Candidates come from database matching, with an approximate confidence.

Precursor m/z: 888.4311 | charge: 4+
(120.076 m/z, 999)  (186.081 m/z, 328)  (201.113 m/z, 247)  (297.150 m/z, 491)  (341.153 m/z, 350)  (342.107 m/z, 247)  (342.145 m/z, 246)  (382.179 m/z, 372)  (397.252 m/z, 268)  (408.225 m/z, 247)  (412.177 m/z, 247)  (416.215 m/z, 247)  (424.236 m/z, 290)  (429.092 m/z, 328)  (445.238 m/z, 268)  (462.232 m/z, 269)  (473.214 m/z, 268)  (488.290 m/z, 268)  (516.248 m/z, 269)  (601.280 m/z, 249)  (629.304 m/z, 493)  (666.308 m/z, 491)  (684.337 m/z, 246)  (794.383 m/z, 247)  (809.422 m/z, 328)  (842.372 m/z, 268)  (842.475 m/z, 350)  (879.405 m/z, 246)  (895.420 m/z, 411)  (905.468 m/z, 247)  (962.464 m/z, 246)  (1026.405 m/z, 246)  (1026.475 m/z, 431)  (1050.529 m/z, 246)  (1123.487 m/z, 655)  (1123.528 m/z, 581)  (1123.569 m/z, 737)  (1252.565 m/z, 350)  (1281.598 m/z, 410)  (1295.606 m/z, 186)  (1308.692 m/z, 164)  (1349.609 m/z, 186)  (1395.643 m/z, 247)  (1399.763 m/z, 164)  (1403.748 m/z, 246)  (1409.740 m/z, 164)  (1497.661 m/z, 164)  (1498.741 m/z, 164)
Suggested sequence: GQLYPFSLSSDVQVATFTLTNSAPMTQSFQER
Confidence: highly likely
Close rivals: none close
Modified residues: none
Formula: C157H240N40O52S
Cleavages seen: 6 of 31
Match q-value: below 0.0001
Organism: Homo sapiens
Order not shown by the fragments: G1-Y4, P5-T20, S22-A23, M25-T26, Q27-R32
What each peak is: 1123.528 -> y9 | 1026.475 -> y8 | 1281.598 -> y11 | 462.232 -> b4 | 416.215 -> internal LTNS | 794.383 -> y6 | 1395.643 -> y12

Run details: This one is from Homo sapiens. Proteins were cut into peptides with trypsin. Instrument for these spectra: TripleTOF 5600.